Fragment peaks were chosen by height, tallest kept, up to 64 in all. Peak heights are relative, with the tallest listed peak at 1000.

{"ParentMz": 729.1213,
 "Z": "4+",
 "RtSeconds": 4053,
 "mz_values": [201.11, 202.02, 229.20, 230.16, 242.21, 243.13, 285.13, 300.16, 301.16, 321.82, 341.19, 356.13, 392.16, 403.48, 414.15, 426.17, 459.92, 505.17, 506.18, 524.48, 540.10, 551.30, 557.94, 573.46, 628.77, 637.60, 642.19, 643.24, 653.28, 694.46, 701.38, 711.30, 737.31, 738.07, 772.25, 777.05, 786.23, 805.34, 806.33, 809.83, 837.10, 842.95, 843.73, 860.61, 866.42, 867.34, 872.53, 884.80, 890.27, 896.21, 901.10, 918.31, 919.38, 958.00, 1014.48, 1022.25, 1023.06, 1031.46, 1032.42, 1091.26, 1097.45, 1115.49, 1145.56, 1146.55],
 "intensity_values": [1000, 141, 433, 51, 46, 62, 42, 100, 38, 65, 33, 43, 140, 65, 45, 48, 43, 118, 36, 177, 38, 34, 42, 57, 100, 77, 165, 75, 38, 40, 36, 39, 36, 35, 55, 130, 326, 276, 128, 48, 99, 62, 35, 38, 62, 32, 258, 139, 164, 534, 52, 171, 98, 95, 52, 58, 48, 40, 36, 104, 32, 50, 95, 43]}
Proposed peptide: DLASTVFHELETPSIQNLIYHIGC[Carbamidomethyl]R
Estimated confidence: high, 99%
Lower-ranked matches: none in contention
Formula: C129H201N35O40S; Calculated mass: 2912.4491 Da; Mass error: +2.4 ppm; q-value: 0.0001; Protein: Uric acid degradation bifunctional protein PucL (pucL, O32141); Residues: 400-424; Organism: Bacillus subtilis
Fragment ions:
201.11,a2
896.21,y23³⁺
229.20,b2
786.23,y13²⁺
805.34,y6
524.48,y13³⁺
918.31,y7
642.19,y5
392.16,y3
884.80,b16²⁺
806.33,y6 M+1
505.17,y4
300.16,b3
919.38,y7 M+1
1145.56,y9
643.24,y5 M+1
901.10,y15²⁺
1014.48,y8-NH3
1146.55,y9 M+1
1031.46,y8
737.31,y12²⁺
506.18,y4 M+1

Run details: Biological source: Bacillus subtilis subsp. subtilis NCIB 3610 = ATCC 6051 = DSM 10. Conditions of this sample: strain: NCIB 3610; material: pellicle biofilm cells; time: 32 h. The enzyme used for digestion was trypsin. The experiment used HCD for fragmentation. MS2 resolution: low (0.5 m/z tolerance).